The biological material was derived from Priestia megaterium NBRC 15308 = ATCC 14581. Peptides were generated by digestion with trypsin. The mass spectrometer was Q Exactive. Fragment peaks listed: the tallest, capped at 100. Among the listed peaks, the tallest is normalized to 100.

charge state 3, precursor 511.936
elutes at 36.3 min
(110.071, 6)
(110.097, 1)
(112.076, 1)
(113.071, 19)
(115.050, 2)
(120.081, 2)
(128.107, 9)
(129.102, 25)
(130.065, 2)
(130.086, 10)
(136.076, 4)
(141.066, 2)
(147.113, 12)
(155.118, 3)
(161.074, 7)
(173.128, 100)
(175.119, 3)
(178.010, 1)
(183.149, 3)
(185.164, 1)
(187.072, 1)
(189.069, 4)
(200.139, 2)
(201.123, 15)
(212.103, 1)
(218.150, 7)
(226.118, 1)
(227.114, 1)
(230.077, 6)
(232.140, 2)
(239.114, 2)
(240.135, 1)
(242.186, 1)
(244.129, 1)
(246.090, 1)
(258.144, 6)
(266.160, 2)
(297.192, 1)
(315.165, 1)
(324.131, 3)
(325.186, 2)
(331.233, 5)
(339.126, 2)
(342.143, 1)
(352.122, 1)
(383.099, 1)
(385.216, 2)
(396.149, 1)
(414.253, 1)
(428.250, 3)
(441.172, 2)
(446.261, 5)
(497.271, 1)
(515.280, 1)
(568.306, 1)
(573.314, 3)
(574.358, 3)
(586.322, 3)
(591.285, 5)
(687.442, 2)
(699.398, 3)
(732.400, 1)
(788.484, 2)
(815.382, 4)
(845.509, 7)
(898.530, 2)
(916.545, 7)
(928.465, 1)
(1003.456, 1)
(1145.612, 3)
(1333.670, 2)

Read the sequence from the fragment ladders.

Precursor m/z 511.936, charge 3+, neutral mass 1532.786 Da.

y ions: C-terminus first, starting mass water plus a proton (19.018):
y1 147.113: +128.095 = K
y2 218.150: +71.037 = A
y3 331.233: +113.083 = L/I
y4 446.261: +115.028 = D
y5 574.358: +128.097 = K
y6 687.442: +113.084 = L/I
y7 788.484: +101.042 = T
y8 845.509: +57.025 = G
y9 916.545: +71.036 = A
y ion 1145.612: +229.067 = a gap that could be D + N
y ion 1333.670: +188.058 = a gap that could be G + M
Step from the last y ion to MH+: 200.12 = a gap that could be L/I + S, or T + V

b series from the N-terminal end, starting value H+ (1.007):
b2 201.123: +200.116 = a gap that could be L/I + S, or T + V
b3 258.144: +57.021 = G

b 258.144 plus y 1145.612 differs from the neutral mass plus two protons by 131.04 = M

Result: <200.116>GM<229.067>AGTLKDLAK, incomplete where a mass is shown. L = Leu or Ile.

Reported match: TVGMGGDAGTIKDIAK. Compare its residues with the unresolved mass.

Gap 200.116 -> TV (200.116)
Gap 229.067 -> GGD (229.070)
Total: 1532.787 Da calculated, 1532.786 Da from the precursor.

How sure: very high
What each peak is: 147.11 y1+ +K, 218.15 y2+ +A, 331.23 y3+ +I, 446.26 y4+ +D, 574.36 y5+ +K, 687.44 y6+ +I, 788.48 y7+ +T, 845.51 y8+ +G, 916.55 y9+ +A, 1145.61 y12+ +GGD, 573.31 y12++, 1333.67 y14+ +GM, 201.12 b2+ +TV, 258.14 b3+ +G, 129.10 y1-H2O+, 130.09 y1-NH3+, 200.14 y2-H2O+, 428.25 y4-H2O+, 414.25 y8-H2O++, 898.53 y9-H2O+, 240.14 b3-H2O+, 173.13 a2+, 115.05 internal GG, 161.07 internal GM-CO, 187.07 internal DA, 189.07 internal GM, 230.08 internal GGD, 242.19 internal IK, 244.13 internal KD, 246.09 internal GMG